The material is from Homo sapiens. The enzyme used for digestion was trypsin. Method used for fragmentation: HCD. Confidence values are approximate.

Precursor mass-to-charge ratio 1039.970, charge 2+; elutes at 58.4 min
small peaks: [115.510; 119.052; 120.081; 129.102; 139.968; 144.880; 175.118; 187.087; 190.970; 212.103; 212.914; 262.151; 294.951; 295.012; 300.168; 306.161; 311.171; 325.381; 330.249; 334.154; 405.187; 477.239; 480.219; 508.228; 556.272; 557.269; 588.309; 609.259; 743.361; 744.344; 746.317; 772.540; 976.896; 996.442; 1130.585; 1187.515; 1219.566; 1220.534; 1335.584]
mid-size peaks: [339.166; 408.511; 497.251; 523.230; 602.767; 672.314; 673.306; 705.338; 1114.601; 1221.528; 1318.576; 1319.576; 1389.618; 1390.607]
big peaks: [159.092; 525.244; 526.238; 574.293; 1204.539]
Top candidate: QN[+0.9840]LWFANPGGSNSMPSQSR
Estimated confidence: 85%
Calculated mass: 2077.9276 Da | Bonds covered: 8 of 18 | Measured neutral mass: 2077.925 Da | Order not shown by the fragments: Q1-F5, P8-S13, S16-Q17
Explained peaks: 175.12 (y1 +R) | 262.15 (y2 +S) | 477.24 (y4 +SQ) | 574.29 (y5 +P) | 705.34 (y6 +M) | 1204.54 (y12) | 602.77 (y12^2+) | 1318.58 (y13 +N) | 1389.62 (y14 +A) | 557.27 (y5-NH3) | 1187.52 (y12-NH3) | 339.17 (b3-H2O) | 525.24 (b4-H2O) | 672.31 (b5-H2O) | 673.31 (b5-NH3) | 743.36 (b6-H2O) | 744.34 (b6-NH3) | 212.10 (int. NP) | 300.17 (int. LW) | 306.16 (int. WF-CO) | 334.15 (int. WF) | 120.08 (imm F) | 159.09 (imm W) | 1319.58 (y13 13C)